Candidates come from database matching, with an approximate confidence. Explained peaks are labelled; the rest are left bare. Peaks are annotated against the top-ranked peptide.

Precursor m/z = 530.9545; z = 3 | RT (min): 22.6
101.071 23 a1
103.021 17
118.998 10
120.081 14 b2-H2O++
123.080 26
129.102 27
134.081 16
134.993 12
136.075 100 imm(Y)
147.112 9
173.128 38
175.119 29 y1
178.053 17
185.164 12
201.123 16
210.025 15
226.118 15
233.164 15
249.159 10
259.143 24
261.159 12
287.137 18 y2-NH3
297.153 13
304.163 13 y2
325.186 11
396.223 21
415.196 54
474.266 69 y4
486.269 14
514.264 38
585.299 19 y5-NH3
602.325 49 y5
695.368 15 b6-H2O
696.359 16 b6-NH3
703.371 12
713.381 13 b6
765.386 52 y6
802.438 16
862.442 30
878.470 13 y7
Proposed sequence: QKDIEVLYQGIER
Reliability: confident, 99%
Chemical formula: C70H115N19O23 | Calculated mass: 1589.8413 Da | Mass error: +0.2 ppm | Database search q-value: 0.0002 | Measured neutral mass: 1589.842 Da

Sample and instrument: Species of origin: Mus musculus. Conditions of this sample: strain: C57BL/6; material: testis lysate; treatment: anti-TSSK2 immunoprecipitation; extract: co-immunoprecipitation on Protein G beads. Digestion: trypsin. Recorded with HCD fragmentation (instrument: Q Exactive HF).